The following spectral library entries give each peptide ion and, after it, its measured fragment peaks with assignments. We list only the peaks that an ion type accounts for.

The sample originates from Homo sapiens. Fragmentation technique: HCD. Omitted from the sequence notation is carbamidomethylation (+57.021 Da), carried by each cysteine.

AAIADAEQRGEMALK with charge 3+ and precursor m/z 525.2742
102.056[0.05] imm E|104.053[0.03] imm M|115.087[0.30] a2|129.103[0.27] y1-H2O|130.087[0.21] y1-NH3|143.082[0.21] b2|147.113[0.34] y1|157.134[0.23] int AI-CO
173.092[0.06] int AE-CO|185.129[0.14] int AI|187.072[0.05] int AD|201.088[0.04] int AE|256.166[0.11] b3|258.109[0.04] int EQ|260.197[0.16] y2|300.156[0.04] int IAD
331.235[0.07] y3|462.275[0.07] y4|466.754[0.07] y8^2|566.793[0.34] y10^2|624.306[0.42] y11^2|659.825[1.00] y12^2|716.367[0.38] y13^2|751.887[0.06] y14^2
932.502[0.04] y8|1247.609[0.04] y11
Probability correct: 0.99

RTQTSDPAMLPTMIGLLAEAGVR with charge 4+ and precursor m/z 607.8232
181.097[0.12] int PT-H2O|199.107[0.10] int PT|201.087[0.04] int AE|312.137[0.16] int PTM-H2O|330.148[0.18] int PTM|331.209[0.20] y3|393.690[0.28] b7^2|402.246[0.45] y4
415.236[0.09] int MIGL|429.208[0.07] b8^2|443.234[0.11] int MLPT|494.730[0.09] b9^2|500.257[0.09] int PTMIG|531.288[0.56] y5|551.271[0.09] b10^2|602.318[1.00] y6
613.339[0.17] int PTMIGL|641.314[0.08] b12-H2O^2|664.375[0.23] y13^2|671.312[0.07] b6-H2O|689.321[0.84] b6|715.410[0.50] y7|800.888[0.07] b15^2|828.494[0.15] y8
857.410[0.89] b8|885.513[0.65] y9|960.461[0.13] a9|988.449[0.85] b9|998.598[0.23] y10|1073.537[0.08] a10|1101.536[0.52] b10|1129.635[0.15] y11
1230.683[0.10] y12|1327.742[0.07] y13
Probability correct: 0.99